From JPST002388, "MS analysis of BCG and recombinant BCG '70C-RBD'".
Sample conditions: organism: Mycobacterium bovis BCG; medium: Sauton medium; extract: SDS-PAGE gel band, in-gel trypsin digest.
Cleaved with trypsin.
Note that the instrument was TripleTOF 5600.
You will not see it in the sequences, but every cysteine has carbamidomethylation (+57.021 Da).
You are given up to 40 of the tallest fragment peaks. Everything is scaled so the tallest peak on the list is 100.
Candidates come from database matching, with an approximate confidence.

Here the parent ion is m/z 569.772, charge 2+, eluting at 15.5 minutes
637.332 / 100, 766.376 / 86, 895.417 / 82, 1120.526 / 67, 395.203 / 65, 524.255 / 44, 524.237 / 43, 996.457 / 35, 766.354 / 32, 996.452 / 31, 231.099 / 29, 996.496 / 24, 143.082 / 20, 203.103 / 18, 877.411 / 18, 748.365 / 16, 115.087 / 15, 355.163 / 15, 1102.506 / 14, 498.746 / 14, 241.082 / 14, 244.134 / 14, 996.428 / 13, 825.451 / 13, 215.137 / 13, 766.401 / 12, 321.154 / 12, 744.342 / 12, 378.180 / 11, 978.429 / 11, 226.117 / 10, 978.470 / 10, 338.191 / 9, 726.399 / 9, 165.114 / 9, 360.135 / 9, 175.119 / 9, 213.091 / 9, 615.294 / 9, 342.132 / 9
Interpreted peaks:
m/z 637.332: y5
m/z 766.376: y6
m/z 895.417: y7
m/z 395.203: y3
m/z 524.255: y4
m/z 996.457: y8
m/z 231.099: internal TE
m/z 143.082: b2
m/z 203.103: internal TE-CO
m/z 877.411: y7-H2O
m/z 748.365: y6-H2O
m/z 115.087: a2
m/z 355.163: b4-H2O
m/z 498.746: y8(2+)
m/z 244.134: b3
m/z 321.154: y2-NH3
m/z 744.342: b7
m/z 378.180: y3-NH3
m/z 226.117: b3-H2O
m/z 978.470: y8-H2O
m/z 338.191: y2
m/z 360.135: internal TEE
m/z 175.119: y1
m/z 213.091: internal TE-H2O
m/z 615.294: b6
m/z 342.132: internal TEE-H2O
Putative peptide: AATEELEGYR [very strong]
Modifications: none
Formula: C48H75N13O19
Explained intensity: 69%
Cleavages seen: 8 of 9
Observed mass: 1137.529 Da